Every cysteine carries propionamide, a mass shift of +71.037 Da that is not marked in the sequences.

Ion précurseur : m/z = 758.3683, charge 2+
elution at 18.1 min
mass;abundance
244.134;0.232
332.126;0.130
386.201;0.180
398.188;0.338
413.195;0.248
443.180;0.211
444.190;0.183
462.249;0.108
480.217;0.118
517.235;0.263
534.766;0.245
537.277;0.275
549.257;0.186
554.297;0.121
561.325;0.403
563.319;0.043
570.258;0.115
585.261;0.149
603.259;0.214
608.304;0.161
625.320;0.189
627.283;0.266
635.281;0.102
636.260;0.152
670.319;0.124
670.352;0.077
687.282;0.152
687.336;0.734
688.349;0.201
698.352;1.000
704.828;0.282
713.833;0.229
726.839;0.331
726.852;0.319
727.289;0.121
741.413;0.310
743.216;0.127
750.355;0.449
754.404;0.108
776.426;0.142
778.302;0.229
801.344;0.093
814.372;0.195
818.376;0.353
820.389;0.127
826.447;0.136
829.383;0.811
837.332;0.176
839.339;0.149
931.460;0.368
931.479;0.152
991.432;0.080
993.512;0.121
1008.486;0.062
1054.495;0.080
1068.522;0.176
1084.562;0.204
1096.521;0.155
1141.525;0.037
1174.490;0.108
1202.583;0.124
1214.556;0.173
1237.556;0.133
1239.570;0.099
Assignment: SSSSVHLMPQSNNK
Confidence in the match: 0.90
Could also be: n/a
Formula: C61H102N20O23S
Theoretical neutral mass: 1514.7147 Da
Mass error: +4.8 ppm
Share of listed intensity explained: 33%
Protein match: Calcium/calmodulin-dependent protein kinase type II subunit gamma (CAMK2G, Q13555)
Location: 334-347
Organism: Homo sapiens
Stretches of unproven order: S1-V5, P9-Q10, N12-K14
Fragment assignments: 687.34 y6+, 818.38 y7+, 931.46 y8+, 1068.52 y9+, 534.77 y9++, 585.26 b6+, 698.35 b7+, 829.38 b8+, 1054.50 b10+, 1141.53 b11+, 670.32 y6-NH3+, 801.34 y7-NH3+, 1237.56 b12-H2O+, 670.35 a7+, 444.19 internal-MPQS

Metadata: The sample is from Homo sapiens. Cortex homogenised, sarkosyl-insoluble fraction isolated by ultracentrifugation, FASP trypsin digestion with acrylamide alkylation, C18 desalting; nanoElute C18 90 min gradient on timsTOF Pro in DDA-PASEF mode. Sample conditions: material: cerebral cortex; clinical group: Alzheimer disease; extract: sarkosyl-insoluble fraction. The digest was prepared with trypsin. Instrument for these spectra: timsTOF Pro.